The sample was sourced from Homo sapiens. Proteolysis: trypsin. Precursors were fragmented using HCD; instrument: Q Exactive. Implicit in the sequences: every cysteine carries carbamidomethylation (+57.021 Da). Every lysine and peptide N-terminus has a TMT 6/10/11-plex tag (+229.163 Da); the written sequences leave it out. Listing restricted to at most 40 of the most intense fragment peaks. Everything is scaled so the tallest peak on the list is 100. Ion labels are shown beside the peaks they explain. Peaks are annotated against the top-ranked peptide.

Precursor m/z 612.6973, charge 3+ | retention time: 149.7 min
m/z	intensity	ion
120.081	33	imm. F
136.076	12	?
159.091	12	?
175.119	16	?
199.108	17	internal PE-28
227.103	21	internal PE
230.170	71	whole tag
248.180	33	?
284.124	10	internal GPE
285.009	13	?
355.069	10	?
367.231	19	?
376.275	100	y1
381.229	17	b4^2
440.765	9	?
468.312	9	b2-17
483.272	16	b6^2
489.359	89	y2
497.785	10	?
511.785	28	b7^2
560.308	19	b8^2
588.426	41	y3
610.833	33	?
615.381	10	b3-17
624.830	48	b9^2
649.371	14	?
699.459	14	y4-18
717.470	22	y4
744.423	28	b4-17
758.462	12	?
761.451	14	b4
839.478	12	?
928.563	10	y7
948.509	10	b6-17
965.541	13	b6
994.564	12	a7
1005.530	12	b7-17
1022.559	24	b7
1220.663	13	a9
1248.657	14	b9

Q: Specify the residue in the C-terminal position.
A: K = lysine.

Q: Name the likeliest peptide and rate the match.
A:
1. RVFEFGGPEVLK (prob. 99%)